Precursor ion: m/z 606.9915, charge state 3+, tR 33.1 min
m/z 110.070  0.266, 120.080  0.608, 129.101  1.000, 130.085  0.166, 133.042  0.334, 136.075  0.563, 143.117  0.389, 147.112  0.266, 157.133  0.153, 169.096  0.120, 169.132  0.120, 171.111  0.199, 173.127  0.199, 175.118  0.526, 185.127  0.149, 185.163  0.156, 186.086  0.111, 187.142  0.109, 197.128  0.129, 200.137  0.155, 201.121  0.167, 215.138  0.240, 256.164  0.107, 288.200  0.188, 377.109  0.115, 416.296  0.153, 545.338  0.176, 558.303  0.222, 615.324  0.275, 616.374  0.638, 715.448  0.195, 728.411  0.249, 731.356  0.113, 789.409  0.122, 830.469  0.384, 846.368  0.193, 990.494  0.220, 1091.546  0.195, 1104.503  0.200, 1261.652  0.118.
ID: KMNALGITC[Carbamidomethyl]DVAELKR
How sure: confident
Modifications: carbamidomethylation on C9
Theoretical neutral mass: 1817.9492 Da
Share of listed intensity explained: 42%
Cleavages seen: 10 of 15
Residues the ladder does not order: K1-L5, L14-K15
Annotation: 133.04 imm C(cam); 175.12 y1; 200.14 y3-17(2+); 377.11 int TC[Carbamidomethyl]D; 416.30 y3; 545.34 y4; 558.30 b5; 615.32 b6; 616.37 y5; 715.45 y6; 728.41 b7; 830.47 y7; 990.49 y8; 1091.55 y9; 1104.50 b10; 1261.65 y11

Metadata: Sample conditions: organism: human gut metagenome; material: feces (ex vivo cultured gut microbiota). The proteins were cleaved with trypsin. Instrument and fragmentation method: Orbitrap Exploris 480, HCD.